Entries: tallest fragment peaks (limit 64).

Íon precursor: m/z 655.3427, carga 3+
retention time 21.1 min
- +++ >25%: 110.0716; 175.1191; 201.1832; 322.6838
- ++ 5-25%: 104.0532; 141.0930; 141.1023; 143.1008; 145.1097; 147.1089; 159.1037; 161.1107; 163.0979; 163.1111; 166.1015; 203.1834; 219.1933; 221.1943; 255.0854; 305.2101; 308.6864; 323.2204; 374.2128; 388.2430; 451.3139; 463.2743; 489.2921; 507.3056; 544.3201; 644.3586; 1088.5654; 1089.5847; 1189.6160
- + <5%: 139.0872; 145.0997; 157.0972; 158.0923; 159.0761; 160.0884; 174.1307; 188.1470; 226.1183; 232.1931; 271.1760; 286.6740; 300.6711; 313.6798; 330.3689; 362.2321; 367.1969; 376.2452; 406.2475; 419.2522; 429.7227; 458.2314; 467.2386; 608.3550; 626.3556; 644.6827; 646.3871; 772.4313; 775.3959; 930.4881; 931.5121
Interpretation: [iTRAQ8plex]-TTHMTGTGTDLGLAAGR [99%]
Chemical formula: C74[13C]7H138N25[15N]O28S; Mass error: -1.9 ppm; Intensity explained: 49%; Observed mass: 1963.006 Da; Residues whose order the peaks leave open: T1-T2, G8-T9, D10-L11, G12-L13, A14-G16
Ions assigned: 104.0532 is M immonium; 110.0716 is H immonium; 158.0923 is y1-NH3+; 159.0761 is int. TG; 175.1191 is y1+; 305.2101 is tag ion; 313.6798 is b3-H2O++; 322.6838 is b3++; 374.2128 is y4+; 429.7227 is b5-H2O++; 458.2314 is b6-H2O++; 467.2386 is b6++; 489.2921 is b2-H2O+; 507.3056 is b2+; 544.3201 is y6+; 626.3556 is b3-H2O+; 644.3586 is b3+; 772.4313 is y8+; 775.3959 is b4+; 930.4881 is y10+; 1088.5654 is y12+; 1189.6160 is y13+

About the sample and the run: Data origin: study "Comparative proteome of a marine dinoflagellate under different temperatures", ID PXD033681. Source organism: Prorocentrum donghaiense. Enzymatic digestion was performed using trypsin. Recorded with HCD fragmentation (instrument: Q Exactive).